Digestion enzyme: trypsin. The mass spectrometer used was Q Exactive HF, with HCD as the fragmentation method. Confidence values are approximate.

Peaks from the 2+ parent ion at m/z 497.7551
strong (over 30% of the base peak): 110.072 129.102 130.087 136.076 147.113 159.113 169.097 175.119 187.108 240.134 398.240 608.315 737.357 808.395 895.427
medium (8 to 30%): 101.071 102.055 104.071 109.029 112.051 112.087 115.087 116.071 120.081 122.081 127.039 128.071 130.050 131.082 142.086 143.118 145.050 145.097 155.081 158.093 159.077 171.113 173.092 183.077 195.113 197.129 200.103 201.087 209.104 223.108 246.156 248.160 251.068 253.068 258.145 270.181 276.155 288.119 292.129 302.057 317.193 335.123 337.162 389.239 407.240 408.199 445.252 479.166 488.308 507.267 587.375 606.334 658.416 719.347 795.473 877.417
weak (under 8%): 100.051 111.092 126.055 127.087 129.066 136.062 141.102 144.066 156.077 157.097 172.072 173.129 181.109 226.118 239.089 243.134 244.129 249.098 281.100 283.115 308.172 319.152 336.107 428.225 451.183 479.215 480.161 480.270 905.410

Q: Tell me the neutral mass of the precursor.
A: The value is 993.496 Da, the product of (m/z − 1.00728) and 2.

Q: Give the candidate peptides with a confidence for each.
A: VSAEYQAAR, 99%

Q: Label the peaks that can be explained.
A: Q immonium = 101.07, E immonium = 102.06, R-NH3 immonium = 112.09, Y immonium = 136.08, y1-NH3 = 158.09, a2 = 159.11, b2-H2O = 169.10, y1 = 175.12, b2 = 187.11, b3-H2O = 240.13, y2 = 246.16, b3 = 258.15, int. SAE = 288.12, y3 = 317.19, y4-NH3 = 428.23, y4 = 445.25, int. SAEY = 451.18, y5 = 608.32, y6-H2O = 719.35, y6 = 737.36, y7 = 808.40, y8-H2O = 877.42, y8 = 895.43

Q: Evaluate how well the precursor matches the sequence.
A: theoretical_mz=497.7513; error=+7.7 ppm.

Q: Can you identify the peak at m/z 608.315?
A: The peak at m/z 608.315 belongs to y5, i.e. the last 5 residues (YQAAR), charge 1+.